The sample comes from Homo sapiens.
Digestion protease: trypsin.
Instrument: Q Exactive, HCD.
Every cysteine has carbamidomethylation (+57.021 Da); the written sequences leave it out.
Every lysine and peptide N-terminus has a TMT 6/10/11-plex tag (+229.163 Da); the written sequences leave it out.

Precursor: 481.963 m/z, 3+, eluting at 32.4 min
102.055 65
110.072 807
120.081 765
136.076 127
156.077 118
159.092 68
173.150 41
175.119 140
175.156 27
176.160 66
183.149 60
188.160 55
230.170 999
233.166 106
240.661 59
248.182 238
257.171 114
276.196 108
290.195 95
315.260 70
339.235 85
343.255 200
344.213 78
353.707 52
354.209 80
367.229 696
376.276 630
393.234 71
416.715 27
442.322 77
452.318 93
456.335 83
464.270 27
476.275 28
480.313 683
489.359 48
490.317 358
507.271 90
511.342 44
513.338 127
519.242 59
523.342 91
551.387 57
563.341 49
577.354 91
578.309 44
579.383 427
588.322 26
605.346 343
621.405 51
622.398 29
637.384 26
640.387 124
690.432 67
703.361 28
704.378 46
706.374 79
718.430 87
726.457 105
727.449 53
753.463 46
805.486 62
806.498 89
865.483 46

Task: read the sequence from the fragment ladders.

Precursor at m/z 481.963 and 3+, hence neutral mass 1442.867 Da.

Take water plus a proton (19.018) as the start and read the y series from the C-terminus:
y1 376.276: +357.258 = K(+229.16)
y2 490.317: +114.041 = N
y3 605.346: +115.029 = D
y4 718.430: +113.084 = L/I
Spacing between the final y ion and MH+: 725.44 = a gap of unknown composition

b ladder from the N-terminus, baseline proton = 1.007:
b1 367.229: +366.222 = H with the terminal +229.16
b2 480.313: +113.084 = L/I
b3 579.383: +99.070 = V
b4 726.457: +147.074 = F

Answer: the peptide is HLVFIDNK, with calculated mass 1442.865 Da. The steps do not tell L from I, so the letters chosen there are not shown by the ladders.

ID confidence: secure
Peak annotations: 110.072 is immonium H, 120.081 is immonium F, 230.170 is cleaved tag, 240.661 is b2++, 290.195 is b3++, 339.235 is a1, 367.229 is b1, 376.276 is y1, 452.318 is a2, 480.313 is b2, 490.317 is y2, 551.387 is a3, 579.383 is b3, 588.322 is y3-NH3, 605.346 is y3, 718.430 is y4, 726.457 is b4